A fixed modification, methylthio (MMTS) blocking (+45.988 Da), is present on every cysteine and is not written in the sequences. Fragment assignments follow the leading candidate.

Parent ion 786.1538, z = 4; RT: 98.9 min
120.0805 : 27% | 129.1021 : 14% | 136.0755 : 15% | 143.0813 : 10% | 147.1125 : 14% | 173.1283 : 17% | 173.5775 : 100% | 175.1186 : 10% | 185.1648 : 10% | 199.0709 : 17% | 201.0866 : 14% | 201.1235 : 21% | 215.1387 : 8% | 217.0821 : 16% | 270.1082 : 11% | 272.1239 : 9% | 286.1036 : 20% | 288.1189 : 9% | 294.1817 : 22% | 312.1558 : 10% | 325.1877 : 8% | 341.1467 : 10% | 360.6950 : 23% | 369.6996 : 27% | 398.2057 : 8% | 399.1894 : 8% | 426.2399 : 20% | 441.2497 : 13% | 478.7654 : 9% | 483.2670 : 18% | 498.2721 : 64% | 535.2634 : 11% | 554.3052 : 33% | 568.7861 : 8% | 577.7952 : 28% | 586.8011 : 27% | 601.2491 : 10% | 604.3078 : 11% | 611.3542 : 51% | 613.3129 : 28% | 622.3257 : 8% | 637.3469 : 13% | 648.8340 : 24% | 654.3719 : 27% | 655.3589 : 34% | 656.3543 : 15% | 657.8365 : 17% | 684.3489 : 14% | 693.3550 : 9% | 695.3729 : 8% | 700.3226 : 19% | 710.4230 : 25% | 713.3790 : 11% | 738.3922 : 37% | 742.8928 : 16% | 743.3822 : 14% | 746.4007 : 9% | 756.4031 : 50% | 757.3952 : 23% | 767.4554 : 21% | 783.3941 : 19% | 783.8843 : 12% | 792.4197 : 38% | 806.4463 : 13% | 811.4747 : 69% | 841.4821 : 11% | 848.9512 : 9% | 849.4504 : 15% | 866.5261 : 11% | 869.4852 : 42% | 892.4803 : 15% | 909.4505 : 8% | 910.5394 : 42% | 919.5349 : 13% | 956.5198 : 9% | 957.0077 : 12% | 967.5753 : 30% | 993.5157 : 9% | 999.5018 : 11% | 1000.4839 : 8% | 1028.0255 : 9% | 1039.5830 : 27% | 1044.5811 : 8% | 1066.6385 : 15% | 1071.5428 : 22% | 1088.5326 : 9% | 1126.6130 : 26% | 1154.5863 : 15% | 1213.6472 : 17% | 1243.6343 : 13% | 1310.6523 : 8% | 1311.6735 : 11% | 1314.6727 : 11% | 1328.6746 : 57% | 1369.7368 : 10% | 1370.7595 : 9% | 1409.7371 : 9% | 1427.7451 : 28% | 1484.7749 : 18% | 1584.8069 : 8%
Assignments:
147.1125 y1 +K
294.1817 y2 +F
441.2497 y3 +F
498.2721 y4 +G
611.3542 y5 +I
710.4230 y6 +V
811.4747 y7 +T
910.5394 y8 +V
1039.5830 y9 +E
1126.6130 y10 +S
1213.6472 y11 +S
1328.6746 y12 +D
1427.7451 y13 +V
483.2670 b5
554.3052 b6 +A
655.3589 b7 +T
756.4031 b8 +T
869.4852 b9 +L
956.5198 b10 +S
478.7654 b10 2+
1071.5428 b11 +D
586.8011 b12 2+ +T
1243.6343 b13 +A
622.3257 b13 2+
1314.6727 b14 +A
657.8365 b14 2+
693.3550 b15 2+ +A
129.1021 y1-H2O
1310.6523 y12-H2O
1409.7371 y13-H2O
637.3469 b7-H2O
738.3922 b8-H2O
369.6996 b8-H2O 2+
426.2399 b9-H2O 2+
1154.5863 b12-H2O
577.7952 b12-H2O 2+
613.3129 b13-H2O 2+
648.8340 b14-H2O 2+
684.3489 b15-H2O 2+
999.5018 b21-H2O 2+
143.0813 int AA
173.1283 int LS-CO
199.0709 int DT-H2O
201.0866 int AE
201.1235 int LS
215.1387 int TL
217.0821 int DT
270.1082 int DTA-H2O
272.1239 int AAE
288.1189 int DTA
120.0805 imm F
Suggested sequence: RTGPAATTLSDTAAAESLVDSSEVTVIGFFK 99%
Modified residues: none
Theoretical neutral mass: 3140.5877 Da
Mass error: -0.5 ppm
Bonds covered: 24 of 30
From protein: Protein disulfide-isomerase (P4hb, P09103)
Location: 134-164
Protein's organism: Mus musculus
Measured neutral mass: 3140.586 Da
Residues the ladder does not order: R1-A5, E16-L18

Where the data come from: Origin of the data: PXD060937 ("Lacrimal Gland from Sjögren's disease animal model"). Sample source (organism): Mus musculus. Sample conditions: material: lacrimal gland; strain: BALB/c; health: healthy control; time: 38 weeks of age; extract: urea lysate, S-Trap tryptic digest. The protease used was trypsin. Measured on Orbitrap Fusion ETD (HCD).